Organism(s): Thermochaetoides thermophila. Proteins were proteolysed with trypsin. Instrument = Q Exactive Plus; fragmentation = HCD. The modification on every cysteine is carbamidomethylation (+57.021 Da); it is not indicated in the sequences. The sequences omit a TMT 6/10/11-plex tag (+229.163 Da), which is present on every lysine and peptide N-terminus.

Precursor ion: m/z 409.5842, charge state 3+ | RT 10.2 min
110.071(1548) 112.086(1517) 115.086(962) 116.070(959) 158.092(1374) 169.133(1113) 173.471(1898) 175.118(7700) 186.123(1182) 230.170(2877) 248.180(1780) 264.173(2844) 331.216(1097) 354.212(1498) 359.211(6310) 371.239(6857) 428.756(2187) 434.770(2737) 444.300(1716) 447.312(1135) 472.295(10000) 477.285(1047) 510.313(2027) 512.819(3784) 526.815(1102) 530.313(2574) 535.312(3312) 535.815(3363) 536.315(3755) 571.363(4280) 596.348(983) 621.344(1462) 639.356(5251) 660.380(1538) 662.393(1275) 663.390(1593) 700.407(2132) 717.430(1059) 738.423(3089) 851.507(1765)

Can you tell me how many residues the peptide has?
It contains 8 residues.

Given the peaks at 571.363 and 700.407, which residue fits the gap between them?
That is a gap of 129.044, so it matches glutamate (E) (residue mass 129.043).

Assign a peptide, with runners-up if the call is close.
EIVERPVR (99%)

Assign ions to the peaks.
y1 +R = 175.118, y3 +PV = 371.239, y3++ = 186.123, y4++ +R = 264.173, y7++ +IVE = 434.770, b1 +E = 359.211, b2 +I = 472.295, b3 +V = 571.363, b4 +E = 700.407, b5++ +R = 428.756, b6++ +P = 477.285, b7++ +V = 526.815, y1-NH3 = 158.092, y3-NH3 = 354.212, y4-NH3 = 510.313, y5-NH3 = 639.356, y6-NH3 = 738.423, y7-NH3 = 851.507, a1 = 331.216, a2 = 444.300, imm. R-NH3 = 112.086, intact tag = 230.170

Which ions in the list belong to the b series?
b1, b2, b3, b4, b5, b6 and b7.

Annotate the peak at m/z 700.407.
m/z 700.407 is labelled b4, which refers to the first 4 residues (EIVE), charge 1+.